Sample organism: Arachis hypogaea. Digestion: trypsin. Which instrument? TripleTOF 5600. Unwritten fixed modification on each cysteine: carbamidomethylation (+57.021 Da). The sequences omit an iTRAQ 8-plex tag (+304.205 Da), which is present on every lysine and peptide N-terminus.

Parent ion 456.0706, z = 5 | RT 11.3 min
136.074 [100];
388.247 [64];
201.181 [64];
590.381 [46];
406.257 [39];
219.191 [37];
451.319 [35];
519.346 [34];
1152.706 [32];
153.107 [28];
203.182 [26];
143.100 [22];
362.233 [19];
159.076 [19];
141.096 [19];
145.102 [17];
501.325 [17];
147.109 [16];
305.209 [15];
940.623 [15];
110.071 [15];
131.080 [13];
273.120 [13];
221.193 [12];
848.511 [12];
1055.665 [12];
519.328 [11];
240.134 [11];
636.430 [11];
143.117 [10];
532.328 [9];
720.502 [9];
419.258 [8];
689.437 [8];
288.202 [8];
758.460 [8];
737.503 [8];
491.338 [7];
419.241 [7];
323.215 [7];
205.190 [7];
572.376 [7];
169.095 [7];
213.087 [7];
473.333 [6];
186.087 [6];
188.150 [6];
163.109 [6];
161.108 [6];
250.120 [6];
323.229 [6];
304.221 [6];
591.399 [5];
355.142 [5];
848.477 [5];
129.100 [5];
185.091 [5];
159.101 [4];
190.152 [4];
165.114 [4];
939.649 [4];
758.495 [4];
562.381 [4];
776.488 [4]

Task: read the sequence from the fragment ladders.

Given a precursor m/z of 456.0706 and a charge of 5+, the neutral mass equals 2275.317 Da.

y-ion series, C-terminus onward, starting at 19.018 (water plus a proton):
y1 451.319: +432.301 = K(+304.21)
y3 940.623: +489.304 = possibly G + K(+304.21)
y4 1055.665: +115.042 = D
y5 1152.706: +97.041 = P
From the last y ion to the whole peptide (MH+): 1123.62 = a gap that this step does not resolve

Series: b; read from: N-terminus; start: a proton (1.007):
b1 406.257: +405.250 = T with the terminal +304.21
b2 519.346: +113.089 = L/I
b3 590.381: +71.035 = A
b4 689.437: +99.056 = V
b5 776.488: +87.051 = S

From b 776.488, y 1152.706 and the neutral mass: 348.14 = a gap that this step does not resolve

Result: TLAVS[gap 348.14]PD[gap 489.304]K, incomplete where a mass is shown. L = Leu or Ile.

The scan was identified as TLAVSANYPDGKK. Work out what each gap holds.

348.14 = ANY (calculated 348.143)
489.304 = GK[iTRAQ8plex] (calculated 489.322)
Peptide mass: 2275.330 Da (calculated).

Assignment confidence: confident
Peak assignments:
136.074 Imm-Y
590.381 b3
406.257 b1
451.319 y1
519.346 b2
1152.706 y5
501.325 b2-H2O
940.623 y3
273.120 int SAN
1055.665 y4
519.328 y4-H2O^2+
689.437 b4
758.460 b5-H2O
572.376 b3-H2O
562.381 a3
776.488 b5